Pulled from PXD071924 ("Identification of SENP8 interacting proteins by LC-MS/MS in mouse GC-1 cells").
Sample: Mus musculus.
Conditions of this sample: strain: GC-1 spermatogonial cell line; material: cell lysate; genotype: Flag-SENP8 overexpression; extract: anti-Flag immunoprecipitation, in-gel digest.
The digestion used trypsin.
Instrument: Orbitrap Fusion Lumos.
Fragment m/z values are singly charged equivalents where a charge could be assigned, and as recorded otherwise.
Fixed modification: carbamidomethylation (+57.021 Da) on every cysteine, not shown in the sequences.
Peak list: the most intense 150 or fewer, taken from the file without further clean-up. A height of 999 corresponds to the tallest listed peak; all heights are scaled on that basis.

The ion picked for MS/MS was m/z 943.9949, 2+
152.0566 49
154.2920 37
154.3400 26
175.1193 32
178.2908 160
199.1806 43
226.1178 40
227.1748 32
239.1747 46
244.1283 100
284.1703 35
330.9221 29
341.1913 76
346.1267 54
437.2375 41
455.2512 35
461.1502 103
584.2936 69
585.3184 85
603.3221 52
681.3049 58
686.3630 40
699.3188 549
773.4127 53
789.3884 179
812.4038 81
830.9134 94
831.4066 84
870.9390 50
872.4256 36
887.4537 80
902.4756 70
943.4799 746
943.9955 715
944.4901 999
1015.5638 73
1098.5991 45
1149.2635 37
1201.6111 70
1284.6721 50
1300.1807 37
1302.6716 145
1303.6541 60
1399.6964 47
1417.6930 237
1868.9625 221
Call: LLDKDTGELLGEYVGHK
Estimated confidence: 99%
PTMs: none
Calculated mass: 1885.9785 Da
Mass error: -1.7 ppm
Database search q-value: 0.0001
Protein: WD repeat domain-containing protein 83 (Wdr83, Q9DAJ4)
Organism: Mus musculus
Stretches of unproven order: G7-E8, G11-E12, Y13-V14
Peak annotations:
199.1806,a2
227.1748,b2
244.1283,internal-DK
284.1703,y2
341.1913,y3
585.3184,b5
603.3221,y5
686.3630,b6
773.4127,y14++
789.3884,y7
830.9134,y15++
870.9390,b16++
872.4256,b8
887.4537,y16++
902.4756,y8
943.9955,precursor++
944.4901,precursor++ 13C
1015.5638,y9
1098.5991,b10
1201.6111,y11
1284.6721,b12
1302.6716,y12
1399.6964,y13-H2O
1417.6930,y13